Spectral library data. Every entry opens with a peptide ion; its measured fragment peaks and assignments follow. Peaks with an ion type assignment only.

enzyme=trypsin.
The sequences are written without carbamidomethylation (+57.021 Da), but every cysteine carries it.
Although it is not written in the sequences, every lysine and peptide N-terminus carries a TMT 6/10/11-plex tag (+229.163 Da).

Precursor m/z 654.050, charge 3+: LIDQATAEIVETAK
145.097 9 int AT-CO
155.081 13 int AT-H2O
173.092 18 int AT
185.164 11 int IV-CO
201.086 26 int AE
201.123 10 int ID-CO
213.159 6 int IV
215.139 7 int EI-CO
229.118 11 int ID
230.170 49 tag ion
243.133 5 int EI
244.092 4 int DQ
302.134 11 int TAE
315.259 7 a(1)
343.253 22 b(1)
376.275 100 y(1)
447.312 78 y(2)
456.337 29 b(2)
530.350 5 y(3)-H2O
548.359 85 y(3)
571.364 65 b(3)
659.391 22 y(4)-H2O
671.426 4 a(4)
677.401 64 y(4)
699.422 57 b(4)
742.466 7 a(5)
758.459 8 y(5)-H2O
770.459 51 b(5)
776.469 39 y(5)
843.512 3 a(6)
853.495 29 b(6)-H2O
871.505 28 b(6)
889.552 6 y(6)
924.531 8 b(7)-H2O
942.542 21 b(7)
1043.592 6 a(8)
1071.585 59 b(8)
1184.670 5 b(9)
Assignment confidence: 99%